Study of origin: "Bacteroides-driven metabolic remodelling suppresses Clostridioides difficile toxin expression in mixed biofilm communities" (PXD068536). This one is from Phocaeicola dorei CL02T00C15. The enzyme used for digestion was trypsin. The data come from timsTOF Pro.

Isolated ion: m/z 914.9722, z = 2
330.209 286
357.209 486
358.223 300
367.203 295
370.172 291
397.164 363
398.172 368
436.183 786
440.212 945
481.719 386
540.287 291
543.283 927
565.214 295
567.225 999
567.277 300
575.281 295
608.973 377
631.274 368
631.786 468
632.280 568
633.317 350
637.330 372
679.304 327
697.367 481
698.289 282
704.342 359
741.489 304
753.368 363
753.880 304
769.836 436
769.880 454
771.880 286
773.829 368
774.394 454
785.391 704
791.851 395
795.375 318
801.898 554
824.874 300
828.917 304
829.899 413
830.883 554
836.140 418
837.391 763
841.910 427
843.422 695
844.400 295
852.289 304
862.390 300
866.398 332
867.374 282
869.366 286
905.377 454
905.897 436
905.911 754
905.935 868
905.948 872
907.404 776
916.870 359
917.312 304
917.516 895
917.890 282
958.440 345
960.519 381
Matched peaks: 357.209 b3; 543.283 b5; 774.394 y7; 841.910 b16++; 905.948 precursor-H2O++; 960.519 y9
Call: VKEGEPTQSVADQEAIK, probability 90%
PTMs: none
Molecular formula: C77H129N21O30
Precursor error: +4.6 ppm
Explained intensity: 12%
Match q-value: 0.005
Protein's organism: Phocaeicola dorei
Precursor neutral mass: 1827.930 Da
Order not shown by the fragments: V1-E3, G4-E5, P6-Q8, S9-V10, A11-I16